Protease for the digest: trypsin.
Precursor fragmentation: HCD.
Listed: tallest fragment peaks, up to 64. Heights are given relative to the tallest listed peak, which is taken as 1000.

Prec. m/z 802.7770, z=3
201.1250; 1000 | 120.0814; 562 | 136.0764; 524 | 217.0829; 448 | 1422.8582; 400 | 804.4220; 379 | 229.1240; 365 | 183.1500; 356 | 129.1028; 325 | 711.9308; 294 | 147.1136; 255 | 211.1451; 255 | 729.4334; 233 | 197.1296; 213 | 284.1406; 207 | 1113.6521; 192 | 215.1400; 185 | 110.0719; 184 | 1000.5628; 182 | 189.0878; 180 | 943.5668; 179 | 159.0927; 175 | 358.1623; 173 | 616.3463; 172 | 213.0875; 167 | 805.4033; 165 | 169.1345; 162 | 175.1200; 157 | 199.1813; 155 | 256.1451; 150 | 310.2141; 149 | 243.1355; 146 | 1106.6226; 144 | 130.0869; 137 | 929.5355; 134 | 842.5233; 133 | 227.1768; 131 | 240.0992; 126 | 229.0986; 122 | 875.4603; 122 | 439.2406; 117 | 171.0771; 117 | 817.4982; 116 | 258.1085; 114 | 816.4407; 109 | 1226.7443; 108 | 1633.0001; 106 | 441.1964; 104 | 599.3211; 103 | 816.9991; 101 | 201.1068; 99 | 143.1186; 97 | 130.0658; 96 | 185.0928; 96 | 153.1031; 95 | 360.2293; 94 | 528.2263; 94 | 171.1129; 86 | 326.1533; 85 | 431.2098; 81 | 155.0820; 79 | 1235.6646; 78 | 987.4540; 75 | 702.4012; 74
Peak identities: 147.1136 -> y1 +K; 197.1296 -> y3²⁺ +FV; 702.4012 -> y6 +HAT; 816.4407 -> y7 +N; 929.5355 -> y8 +I; 1000.5628 -> y9 +A; 1113.6521 -> y10 +L; 1226.7443 -> y11 +I; 1422.8582 -> y13 +PV; 711.9308 -> y13²⁺; 1633.0001 -> y15 +PL; 816.9991 -> y15²⁺; 358.1623 -> b3 +DIE; 129.1028 -> y1-H2O; 130.0869 -> y1-NH3; 441.1964 -> b4-H2O; 528.2263 -> b5-H2O; 201.1250 -> a2; 310.2141 -> internal-LPV; 326.1533 -> internal-PMP; 439.2406 -> internal-PMPL; 110.0719 -> immonium H; 120.0814 -> immonium F; 817.4982 -> y15²⁺ 13C
Hits:
1. DIETSPMPLPVILAINHATFVK	almost certain, 99%
Explained intensity: 43%
Bond coverage: 11 of 21
Precursor neutral mass: 2405.309 Da
Order not shown by the fragments: D1-E3, T4-M7, P8-L9, P10-V11, H17-T19, F20-V21